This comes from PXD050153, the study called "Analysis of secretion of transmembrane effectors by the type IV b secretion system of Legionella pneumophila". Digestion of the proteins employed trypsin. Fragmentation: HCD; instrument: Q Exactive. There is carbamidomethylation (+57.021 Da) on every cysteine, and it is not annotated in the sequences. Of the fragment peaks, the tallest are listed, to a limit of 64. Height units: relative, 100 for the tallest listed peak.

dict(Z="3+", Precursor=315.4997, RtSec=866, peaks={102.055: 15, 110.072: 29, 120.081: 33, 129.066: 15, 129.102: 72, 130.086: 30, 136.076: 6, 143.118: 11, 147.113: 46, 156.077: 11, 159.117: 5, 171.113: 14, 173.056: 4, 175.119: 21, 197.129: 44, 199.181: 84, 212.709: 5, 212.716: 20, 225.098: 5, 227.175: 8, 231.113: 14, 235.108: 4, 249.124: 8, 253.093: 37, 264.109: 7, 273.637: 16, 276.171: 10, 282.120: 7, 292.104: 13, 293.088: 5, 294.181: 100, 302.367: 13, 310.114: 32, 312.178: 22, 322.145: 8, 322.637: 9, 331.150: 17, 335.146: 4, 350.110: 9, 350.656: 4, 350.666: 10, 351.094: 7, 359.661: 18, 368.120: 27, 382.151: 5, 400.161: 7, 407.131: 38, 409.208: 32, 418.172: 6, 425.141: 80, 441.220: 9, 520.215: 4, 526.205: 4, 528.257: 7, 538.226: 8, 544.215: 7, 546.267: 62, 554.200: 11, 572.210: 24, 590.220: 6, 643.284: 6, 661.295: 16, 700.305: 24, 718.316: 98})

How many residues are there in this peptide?
Length: 8 residues.

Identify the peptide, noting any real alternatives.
{"IIGN(+0.98)HDFK": "99%"}

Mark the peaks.
m/z 147.11: y1 +K
m/z 294.18: y2 +F
m/z 409.21: y3 +D
m/z 546.27: y4 +H
m/z 273.64: y4++
m/z 661.30: y5 +N(+0.98)
m/z 331.15: y5++
m/z 718.32: y6 +G
m/z 359.66: y6++
m/z 227.18: b2 +II
m/z 129.10: y1-H2O
m/z 130.09: y1-NH3
m/z 276.17: y2-H2O
m/z 528.26: y4-H2O
m/z 643.28: y5-H2O
m/z 322.15: y5-H2O++
m/z 322.64: y5-NH3++
m/z 700.31: y6-H2O
m/z 350.66: y6-H2O++
m/z 199.18: a2
m/z 143.12: internal-IG-CO
m/z 171.11: internal-IG
m/z 173.06: internal-GN(+0.98)
m/z 225.10: internal-N(+0.98)H-CO
m/z 253.09: internal-N(+0.98)H
m/z 310.11: internal-GN(+0.98)H
m/z 368.12: internal-N(+0.98)HD
m/z 400.16: internal-HDF
m/z 425.14: internal-GN(+0.98)HD
m/z 110.07: H immonium
m/z 120.08: F immonium

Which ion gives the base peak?
m/z 294.181: y2, the last 2 residues (FK), charge 1+.